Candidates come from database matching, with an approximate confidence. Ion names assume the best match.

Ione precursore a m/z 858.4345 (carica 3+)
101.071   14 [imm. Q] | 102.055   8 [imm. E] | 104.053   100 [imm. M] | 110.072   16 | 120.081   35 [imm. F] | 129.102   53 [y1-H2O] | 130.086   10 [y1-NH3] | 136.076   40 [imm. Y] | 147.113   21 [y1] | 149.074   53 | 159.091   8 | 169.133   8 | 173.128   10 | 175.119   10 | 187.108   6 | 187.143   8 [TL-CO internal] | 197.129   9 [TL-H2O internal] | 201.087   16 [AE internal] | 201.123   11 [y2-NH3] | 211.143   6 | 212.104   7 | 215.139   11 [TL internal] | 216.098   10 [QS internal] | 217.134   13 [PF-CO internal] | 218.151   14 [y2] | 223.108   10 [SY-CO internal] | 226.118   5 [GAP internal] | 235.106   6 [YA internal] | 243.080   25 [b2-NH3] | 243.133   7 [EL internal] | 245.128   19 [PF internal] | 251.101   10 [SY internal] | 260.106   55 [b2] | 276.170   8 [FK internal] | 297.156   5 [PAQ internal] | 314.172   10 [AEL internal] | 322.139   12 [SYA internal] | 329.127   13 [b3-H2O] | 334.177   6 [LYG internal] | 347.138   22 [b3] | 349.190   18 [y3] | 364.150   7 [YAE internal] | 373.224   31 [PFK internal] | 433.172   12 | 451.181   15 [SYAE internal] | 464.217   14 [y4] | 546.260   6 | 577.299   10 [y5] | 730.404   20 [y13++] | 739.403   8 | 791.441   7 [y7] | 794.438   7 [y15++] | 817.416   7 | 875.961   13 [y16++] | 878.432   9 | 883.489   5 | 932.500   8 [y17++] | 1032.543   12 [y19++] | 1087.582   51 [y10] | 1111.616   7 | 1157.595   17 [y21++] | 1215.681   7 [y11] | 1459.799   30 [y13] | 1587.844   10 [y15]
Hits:
  MQSYAELYGAPFKPAQTLLDMAK 99%
Mods: none
Chemical formula: C117H181N27O34S2
Precursor error: +4.3 ppm
Matched intensity: 83%
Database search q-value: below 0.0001
Protein match: Trifunctional enzyme subunit alpha, mitochondrial (Mtpalpha, Q9V397)
Position in protein: 746-768
Taxon: Drosophila melanogaster
Order taken from the database: M1-Q2, A5-E6, G9-A10, P11-F12, P14-Q16, T17-L18

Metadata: The sample was taken from Drosophila melanogaster. Proteins were subjected to digestion with trypsin. Spectra were recorded on Q Exactive using HCD fragmentation.